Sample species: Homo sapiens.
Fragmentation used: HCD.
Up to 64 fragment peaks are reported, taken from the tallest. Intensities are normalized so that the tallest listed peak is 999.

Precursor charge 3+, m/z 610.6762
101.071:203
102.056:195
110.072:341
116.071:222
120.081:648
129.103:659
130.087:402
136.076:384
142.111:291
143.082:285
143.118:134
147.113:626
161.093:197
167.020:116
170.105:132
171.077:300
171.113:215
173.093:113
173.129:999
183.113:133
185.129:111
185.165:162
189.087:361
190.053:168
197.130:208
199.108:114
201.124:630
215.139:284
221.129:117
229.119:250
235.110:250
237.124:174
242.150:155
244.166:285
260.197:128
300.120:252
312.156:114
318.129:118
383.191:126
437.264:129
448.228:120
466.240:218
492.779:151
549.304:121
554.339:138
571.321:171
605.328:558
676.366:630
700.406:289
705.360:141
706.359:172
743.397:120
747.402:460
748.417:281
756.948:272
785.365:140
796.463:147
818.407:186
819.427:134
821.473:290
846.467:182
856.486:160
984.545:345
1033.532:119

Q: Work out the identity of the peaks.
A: 147.11 y1 +K | 260.20 y2 +L | 605.33 y6 | 676.37 y7 +A | 747.40 y8 +A | 846.47 y9 +V | 700.41 y14^2+ | 756.95 y15^2+ +I | 821.47 y16^2+ +E | 189.09 b2 +ST | 318.13 b3 +E | 856.49 b8 | 984.55 b9 +Q | 492.78 b9^2+ | 129.10 y1-18 | 130.09 y1-17 | 171.08 b2-18 | 300.12 b3-18 | 161.09 a2 | 242.15 int(VAA) | 101.07 Q immonium | 102.06 E immonium

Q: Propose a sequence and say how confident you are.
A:
#1 STEIGRVIQVAAGSSNLK, probability 99%

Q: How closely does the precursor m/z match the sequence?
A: Expected m/z 610.6742; deviation +3.3 ppm.

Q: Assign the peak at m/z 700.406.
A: Peak m/z 700.406 -> y14^2+: the last 14 residues (GRVIQVAAGSSNLK), charge 2+.